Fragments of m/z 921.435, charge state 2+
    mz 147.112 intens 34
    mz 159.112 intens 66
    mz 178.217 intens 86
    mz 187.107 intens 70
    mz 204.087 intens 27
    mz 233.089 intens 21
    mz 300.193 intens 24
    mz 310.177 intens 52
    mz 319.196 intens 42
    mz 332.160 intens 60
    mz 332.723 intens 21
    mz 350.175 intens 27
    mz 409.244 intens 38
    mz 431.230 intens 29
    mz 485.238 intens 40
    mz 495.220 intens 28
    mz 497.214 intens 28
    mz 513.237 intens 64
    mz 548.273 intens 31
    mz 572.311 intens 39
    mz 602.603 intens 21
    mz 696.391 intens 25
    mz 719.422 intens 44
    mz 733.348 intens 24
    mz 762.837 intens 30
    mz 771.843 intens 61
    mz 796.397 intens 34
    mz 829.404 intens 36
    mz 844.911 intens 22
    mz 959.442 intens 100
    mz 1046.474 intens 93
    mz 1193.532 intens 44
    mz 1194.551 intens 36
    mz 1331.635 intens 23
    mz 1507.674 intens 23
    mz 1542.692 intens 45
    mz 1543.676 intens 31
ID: SVLPDHFSPENANDTAK
Confidence in the match: very high
Other candidates: n/a
Mods: none
Formula: C79H120N22O29
Calculated monoisotopic mass: 1840.8592 Da
Share of listed intensity explained: 52%
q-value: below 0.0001
Protein: VPS35 endosomal protein-sorting factor-like (VPS35L, Q7Z3J2)
Peak assignments:
147.112: y1
319.196: y3
548.273: y5
733.348: y7
959.442: y9
1046.474: y10
1193.532: y11
1542.692: y14
771.843: y14²⁺
187.107: b2
300.193: b3
796.397: b7
762.837: y14-H2O²⁺
159.112: a2
332.160: int(FSP)
497.214: int(PDHF)

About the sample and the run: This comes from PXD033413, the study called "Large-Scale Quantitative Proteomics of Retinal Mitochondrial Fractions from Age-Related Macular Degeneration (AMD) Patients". Source species: Homo sapiens. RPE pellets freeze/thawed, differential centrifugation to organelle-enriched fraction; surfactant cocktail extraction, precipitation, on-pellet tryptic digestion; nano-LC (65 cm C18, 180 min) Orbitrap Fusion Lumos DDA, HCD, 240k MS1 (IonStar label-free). Experimental condition: material: retinal pigment epithelium, organelle-enriched fraction; clinical group: no AMD (Minnesota Grading System stage 1). Peptides were produced with trypsin as the protease. Mass spectrometer used: Orbitrap Fusion Lumos.